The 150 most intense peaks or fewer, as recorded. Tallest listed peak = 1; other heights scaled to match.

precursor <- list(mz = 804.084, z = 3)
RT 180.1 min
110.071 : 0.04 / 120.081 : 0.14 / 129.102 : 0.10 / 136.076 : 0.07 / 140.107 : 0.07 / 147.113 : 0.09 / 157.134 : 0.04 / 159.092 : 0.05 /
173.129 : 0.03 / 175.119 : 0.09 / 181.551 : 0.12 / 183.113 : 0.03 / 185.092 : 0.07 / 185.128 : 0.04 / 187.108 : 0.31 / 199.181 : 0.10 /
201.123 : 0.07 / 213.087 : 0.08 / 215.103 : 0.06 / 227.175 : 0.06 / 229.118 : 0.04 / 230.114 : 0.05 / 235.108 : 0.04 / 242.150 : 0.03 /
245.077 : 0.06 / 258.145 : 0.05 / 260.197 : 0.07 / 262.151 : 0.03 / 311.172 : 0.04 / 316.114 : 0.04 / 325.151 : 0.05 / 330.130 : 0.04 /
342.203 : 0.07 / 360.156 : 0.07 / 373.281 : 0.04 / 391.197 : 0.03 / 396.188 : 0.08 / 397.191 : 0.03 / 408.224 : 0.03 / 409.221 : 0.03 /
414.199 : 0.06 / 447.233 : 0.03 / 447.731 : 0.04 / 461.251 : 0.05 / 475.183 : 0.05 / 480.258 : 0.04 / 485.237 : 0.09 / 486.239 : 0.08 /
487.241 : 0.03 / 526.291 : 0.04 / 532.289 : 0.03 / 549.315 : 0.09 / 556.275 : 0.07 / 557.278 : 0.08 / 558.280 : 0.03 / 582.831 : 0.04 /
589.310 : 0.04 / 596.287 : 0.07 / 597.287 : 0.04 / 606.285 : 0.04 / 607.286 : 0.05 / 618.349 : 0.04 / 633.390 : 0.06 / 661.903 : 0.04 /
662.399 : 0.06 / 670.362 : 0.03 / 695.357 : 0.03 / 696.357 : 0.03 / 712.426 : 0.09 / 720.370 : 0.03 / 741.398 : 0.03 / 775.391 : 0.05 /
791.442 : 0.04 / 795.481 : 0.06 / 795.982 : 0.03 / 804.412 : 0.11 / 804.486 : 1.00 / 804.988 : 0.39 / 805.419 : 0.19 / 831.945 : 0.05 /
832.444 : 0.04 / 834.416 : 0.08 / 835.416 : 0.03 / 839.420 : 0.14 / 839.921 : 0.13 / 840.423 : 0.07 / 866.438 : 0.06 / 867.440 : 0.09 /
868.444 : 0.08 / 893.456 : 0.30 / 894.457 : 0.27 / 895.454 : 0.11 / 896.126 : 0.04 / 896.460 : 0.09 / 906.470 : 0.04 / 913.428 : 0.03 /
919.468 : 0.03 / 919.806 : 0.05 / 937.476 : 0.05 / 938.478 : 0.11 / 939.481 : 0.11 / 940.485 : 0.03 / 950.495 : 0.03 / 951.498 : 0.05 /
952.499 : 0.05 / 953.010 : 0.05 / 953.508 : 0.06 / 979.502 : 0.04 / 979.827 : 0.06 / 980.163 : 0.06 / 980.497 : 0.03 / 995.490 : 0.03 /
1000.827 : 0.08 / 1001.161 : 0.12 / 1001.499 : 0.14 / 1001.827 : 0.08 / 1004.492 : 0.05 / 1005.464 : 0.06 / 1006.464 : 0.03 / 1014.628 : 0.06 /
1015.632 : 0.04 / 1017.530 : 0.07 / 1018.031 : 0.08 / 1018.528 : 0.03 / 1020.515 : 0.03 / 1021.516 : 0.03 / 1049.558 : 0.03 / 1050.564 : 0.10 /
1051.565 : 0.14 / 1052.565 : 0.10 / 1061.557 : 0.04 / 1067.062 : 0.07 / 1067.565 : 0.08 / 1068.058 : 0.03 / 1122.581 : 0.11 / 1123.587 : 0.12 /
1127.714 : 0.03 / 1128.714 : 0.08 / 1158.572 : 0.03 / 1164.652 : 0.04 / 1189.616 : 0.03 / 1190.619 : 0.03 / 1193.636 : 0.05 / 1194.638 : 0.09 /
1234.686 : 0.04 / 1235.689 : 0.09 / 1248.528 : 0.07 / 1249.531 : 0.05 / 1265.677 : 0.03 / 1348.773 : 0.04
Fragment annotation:
y(8): 893.456
y(8) M+1: 894.457
immonium F: 120.081
y(8) M+2: 895.454
y(1)-H2O: 129.102
a(2): 199.181
y(8) M+3: 896.460
y(1): 147.113
b(3): 342.203
y(5): 596.287
b(2): 227.175
y(9)-NH3: 1004.492
y(8)++ M+1: 447.731
y(5) M+1: 597.287
b(10): 1061.557
y(6): 695.357
y(3): 408.224
y(8)++: 447.233
y(3)-NH3: 391.197
b(11) M+1: 1190.619
b(11): 1189.616
Best candidate: LLDFGSLSN[+0.9840]LQVTQPTVGMNFK (0.75); alternatively other (0.25)

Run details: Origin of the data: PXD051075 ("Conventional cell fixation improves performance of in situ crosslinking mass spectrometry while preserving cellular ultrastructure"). Organisms in this study: Escherichia coli and Homo sapiens. Conditions of this sample: strain: A549; material: cells; treatment: no fixation; dose: 1 mM labeling reagent; time: 30 min labeling; medium: Ham's F-12K with 10% FBS. Protease: trypsin. Setup: Orbitrap Eclipse, HCD.